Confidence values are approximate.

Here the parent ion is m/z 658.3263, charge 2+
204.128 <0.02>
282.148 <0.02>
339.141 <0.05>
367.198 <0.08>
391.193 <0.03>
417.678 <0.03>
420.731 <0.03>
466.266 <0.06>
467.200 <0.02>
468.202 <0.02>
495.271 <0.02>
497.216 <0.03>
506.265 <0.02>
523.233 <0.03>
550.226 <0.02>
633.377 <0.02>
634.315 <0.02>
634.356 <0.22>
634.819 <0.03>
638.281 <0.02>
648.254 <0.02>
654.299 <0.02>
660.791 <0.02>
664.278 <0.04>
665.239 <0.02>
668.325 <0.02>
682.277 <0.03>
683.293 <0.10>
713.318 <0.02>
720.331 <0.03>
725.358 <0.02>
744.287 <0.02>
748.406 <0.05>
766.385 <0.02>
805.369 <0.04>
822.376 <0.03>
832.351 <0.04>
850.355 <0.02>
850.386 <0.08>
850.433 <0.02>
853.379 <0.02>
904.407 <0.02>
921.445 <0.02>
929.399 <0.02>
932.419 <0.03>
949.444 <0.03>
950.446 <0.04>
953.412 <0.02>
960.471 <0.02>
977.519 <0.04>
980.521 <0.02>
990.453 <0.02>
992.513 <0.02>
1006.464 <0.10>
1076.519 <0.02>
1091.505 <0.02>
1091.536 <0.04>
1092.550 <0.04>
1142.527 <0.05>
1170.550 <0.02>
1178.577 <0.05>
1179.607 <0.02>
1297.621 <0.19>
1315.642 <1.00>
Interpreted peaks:
* 367.198 = y3
* 466.266 = y4
* 634.356 = y6
* 748.406 = y7
* 977.519 = y9
* 1091.536 = y10
* 1178.577 = y11
* 339.141 = b3
* 467.200 = b4
* 682.277 = b6
* 850.386 = b8
* 949.444 = b9
* 1006.464 = b10
* 960.471 = y9-NH3
* 664.278 = b6-H2O
* 932.419 = b9-NH3
* 654.299 = a6
* 1315.642 = precursor
Interpretation: HSNQTNPAVGYK (99%)
Elemental formula: C56H86N18O19
Share of listed intensity explained: 60%
Bond coverage: 9 of 11
Source protein: Tetratricopeptide repeat protein 21B (Ttc21b, Q0HA38)
Residues: 1259-1270
Protein's organism: Mus musculus
Observed mass: 1314.638 Da
Stretches of unproven order: P7-A8, Y11-K12

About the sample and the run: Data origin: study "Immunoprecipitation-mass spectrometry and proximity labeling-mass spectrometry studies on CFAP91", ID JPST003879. Organism(s): Mus musculus. Recorded for this sample: method: nanoLC-MS/MS, timsTOF Pro. Protease used: trypsin.